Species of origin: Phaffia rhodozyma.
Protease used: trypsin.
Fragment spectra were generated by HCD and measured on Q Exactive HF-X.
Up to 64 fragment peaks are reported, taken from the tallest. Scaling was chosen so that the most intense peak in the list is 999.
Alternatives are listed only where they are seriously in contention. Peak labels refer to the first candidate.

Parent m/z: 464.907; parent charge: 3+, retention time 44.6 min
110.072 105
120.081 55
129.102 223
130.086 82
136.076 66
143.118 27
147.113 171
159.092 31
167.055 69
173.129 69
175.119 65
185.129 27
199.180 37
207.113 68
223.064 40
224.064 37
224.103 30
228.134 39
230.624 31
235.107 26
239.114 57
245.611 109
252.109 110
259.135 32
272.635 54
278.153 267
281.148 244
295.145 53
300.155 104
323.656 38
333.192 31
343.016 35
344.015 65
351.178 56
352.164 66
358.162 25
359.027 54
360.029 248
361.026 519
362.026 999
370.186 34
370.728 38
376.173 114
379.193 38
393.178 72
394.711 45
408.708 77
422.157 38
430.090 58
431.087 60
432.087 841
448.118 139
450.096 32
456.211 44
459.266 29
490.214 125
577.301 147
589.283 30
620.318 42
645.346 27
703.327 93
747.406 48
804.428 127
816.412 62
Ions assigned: 147.113 is y1, 278.153 is y2, 393.178 is y3, 577.301 is y5, 747.406 is y7, 804.428 is y8, 239.114 is b2, 376.173 is b3, 490.214 is b4, 245.611 is b4(2+), 589.283 is b5, 295.145 is b5(2+), 323.656 is b6(2+), 703.327 is b7, 352.164 is b7(2+), 816.412 is b8, 408.708 is b8(2+), 129.102 is y1-H2O, 130.086 is y1-NH3, 358.162 is b3-H2O, 228.134 is int(GGL), 300.155 is int(LAD), 351.178 is int(HNV), 110.072 is H immonium
Possible peptides: {"THHNVGGLLADMK": 0.99}
Mods: none | Share of listed intensity explained: 34% | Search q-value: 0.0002 | Species: Phaffia rhodozyma | Neutral mass: 1391.699 Da | Order not fixed by the main ion series: T1-H2, L9-A10